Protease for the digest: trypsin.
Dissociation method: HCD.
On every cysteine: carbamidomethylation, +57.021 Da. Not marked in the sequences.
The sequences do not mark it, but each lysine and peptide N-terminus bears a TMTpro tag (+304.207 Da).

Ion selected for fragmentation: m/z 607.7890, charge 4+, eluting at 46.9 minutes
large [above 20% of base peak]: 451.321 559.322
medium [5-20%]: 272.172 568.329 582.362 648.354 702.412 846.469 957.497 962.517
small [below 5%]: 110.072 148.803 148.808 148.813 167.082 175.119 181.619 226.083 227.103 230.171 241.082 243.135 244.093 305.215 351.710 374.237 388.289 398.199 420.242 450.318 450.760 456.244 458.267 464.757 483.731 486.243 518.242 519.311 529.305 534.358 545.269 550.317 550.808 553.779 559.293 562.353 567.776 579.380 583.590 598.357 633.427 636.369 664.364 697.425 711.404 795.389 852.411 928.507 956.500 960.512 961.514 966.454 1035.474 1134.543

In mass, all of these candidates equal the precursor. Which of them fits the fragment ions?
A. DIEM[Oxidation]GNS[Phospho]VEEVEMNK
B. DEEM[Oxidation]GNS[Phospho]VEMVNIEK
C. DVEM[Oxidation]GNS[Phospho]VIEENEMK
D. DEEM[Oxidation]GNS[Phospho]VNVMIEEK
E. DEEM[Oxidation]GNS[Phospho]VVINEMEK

Answer C: DVEM[Oxidation]GNS[Phospho]VIEENEMK. Matched b and y ions per candidate: 2 for A, 3 for B, 9 for C, 2 for D and 3 for E.

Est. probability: 0.99
Assignments: {"intact tag": 305.215, "b1": 420.242, "y1": 451.321, "b2": 519.311, "y2": 582.362, "b3": 648.354, "y3": 711.404, "b4": 795.389, "b5": 852.411, "b6": 966.454, "b7-H3PO4": 1035.474, "b8-H3PO4": 1134.543}